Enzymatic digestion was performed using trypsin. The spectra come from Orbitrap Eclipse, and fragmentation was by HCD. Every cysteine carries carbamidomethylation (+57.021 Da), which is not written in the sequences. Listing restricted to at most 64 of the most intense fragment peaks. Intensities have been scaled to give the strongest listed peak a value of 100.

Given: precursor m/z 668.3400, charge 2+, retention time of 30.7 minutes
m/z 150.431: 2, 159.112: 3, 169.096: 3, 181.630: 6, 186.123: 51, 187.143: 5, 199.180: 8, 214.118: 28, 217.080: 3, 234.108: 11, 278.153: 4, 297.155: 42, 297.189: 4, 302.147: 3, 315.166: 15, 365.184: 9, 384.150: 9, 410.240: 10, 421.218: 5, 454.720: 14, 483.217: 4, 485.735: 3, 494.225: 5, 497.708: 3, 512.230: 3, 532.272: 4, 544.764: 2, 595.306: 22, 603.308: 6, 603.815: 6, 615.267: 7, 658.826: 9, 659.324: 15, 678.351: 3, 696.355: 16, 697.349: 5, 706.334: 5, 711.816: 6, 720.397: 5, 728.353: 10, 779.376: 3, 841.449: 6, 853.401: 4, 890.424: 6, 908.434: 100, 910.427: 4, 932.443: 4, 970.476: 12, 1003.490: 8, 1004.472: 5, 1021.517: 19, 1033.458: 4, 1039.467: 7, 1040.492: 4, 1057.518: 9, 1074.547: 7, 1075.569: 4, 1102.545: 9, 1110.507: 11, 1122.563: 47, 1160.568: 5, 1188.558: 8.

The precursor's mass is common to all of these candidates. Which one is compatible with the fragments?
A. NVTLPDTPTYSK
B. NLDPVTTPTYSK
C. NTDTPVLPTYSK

Best fit: A

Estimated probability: 0.99
Assignments:
| m/z | ion |
|---|---|
| 908.434 | y8 |
| 186.123 | a2 |
| 1122.563 | y10 |
| 297.155 | b3-H2O |
| 214.118 | b2 |
| 595.306 | y5 |
| 1021.517 | y9 |
| 696.355 | y6 |
| 315.166 | b3 |
| 454.720 | y8++ |
| 410.240 | b4-H2O |
| 1102.545 | b10 |
| 1074.547 | a10 |
| 890.424 | y8-H2O |
| 512.230 | int(PDTPT) |
| 217.080 | int(DT) |